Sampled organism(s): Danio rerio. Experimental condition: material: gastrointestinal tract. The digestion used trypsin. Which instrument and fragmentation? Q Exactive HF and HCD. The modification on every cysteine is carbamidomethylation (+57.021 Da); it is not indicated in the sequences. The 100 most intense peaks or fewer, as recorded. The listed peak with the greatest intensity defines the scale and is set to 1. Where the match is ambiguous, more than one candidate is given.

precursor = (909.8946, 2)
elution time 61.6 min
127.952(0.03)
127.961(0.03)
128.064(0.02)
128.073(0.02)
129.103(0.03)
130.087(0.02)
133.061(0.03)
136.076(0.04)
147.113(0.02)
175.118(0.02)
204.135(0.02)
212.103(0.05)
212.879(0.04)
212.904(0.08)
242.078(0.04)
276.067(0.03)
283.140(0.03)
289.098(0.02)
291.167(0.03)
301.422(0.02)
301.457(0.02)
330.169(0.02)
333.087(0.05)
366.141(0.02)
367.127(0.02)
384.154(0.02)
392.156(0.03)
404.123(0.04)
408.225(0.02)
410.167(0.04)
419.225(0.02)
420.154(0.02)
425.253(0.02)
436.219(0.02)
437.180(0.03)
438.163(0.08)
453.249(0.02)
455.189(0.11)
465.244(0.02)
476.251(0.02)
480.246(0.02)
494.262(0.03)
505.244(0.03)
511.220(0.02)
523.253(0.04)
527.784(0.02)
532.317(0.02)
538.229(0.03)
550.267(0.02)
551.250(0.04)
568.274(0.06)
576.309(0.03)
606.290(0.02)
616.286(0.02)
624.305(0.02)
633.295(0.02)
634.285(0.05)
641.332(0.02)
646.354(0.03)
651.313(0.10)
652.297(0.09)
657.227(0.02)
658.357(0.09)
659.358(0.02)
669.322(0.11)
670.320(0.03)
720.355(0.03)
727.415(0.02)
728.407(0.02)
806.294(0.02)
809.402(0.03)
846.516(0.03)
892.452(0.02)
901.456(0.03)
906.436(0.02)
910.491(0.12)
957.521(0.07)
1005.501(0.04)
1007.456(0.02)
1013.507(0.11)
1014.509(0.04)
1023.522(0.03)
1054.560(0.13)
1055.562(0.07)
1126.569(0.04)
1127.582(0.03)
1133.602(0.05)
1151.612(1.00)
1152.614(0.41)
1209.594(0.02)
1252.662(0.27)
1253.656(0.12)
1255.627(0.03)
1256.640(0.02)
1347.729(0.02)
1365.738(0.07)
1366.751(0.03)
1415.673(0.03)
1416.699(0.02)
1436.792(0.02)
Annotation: y1 = 147.11, y2 = 204.14, y3 = 291.17, y4 = 419.23, y5 = 532.32, y6 = 646.35, y9 = 1013.51, y11 = 1255.63, y12 = 1415.67, b2 = 276.07, b3 = 333.09, b4 = 404.12, b7 = 806.29, y1-18 = 129.10, y1-17 = 130.09, imm Y = 136.08, y9 M+1 = 1014.51, y11 M+1 = 1256.64
Ranked matches:
#1 DCGACELGFYNLQSGK: probable, 90%
Modifications: only the fixed ones
Calculated monoisotopic mass: 1817.7713 Da
Mass error: +1.9 ppm
Intensity explained: 11%
Source protein: Laminin subunit gamma-1 (lamc1, Q1LVF0)
Species: Danio rerio
Precursor neutral mass: 1817.775 Da
Order not shown by the fragments: D1-C2, E6-L7, G8-Y10
Likely interfering peptide: DGPNALTPPPTTPEWVK/2 at m/z 910.47, with b4 = 384.15, b5 = 455.19, b6 = 568.27, y5 = 658.36, b7 = 669.32, y9 = 1054.56, y10 = 1151.61, y11 = 1252.66, y12 = 1365.74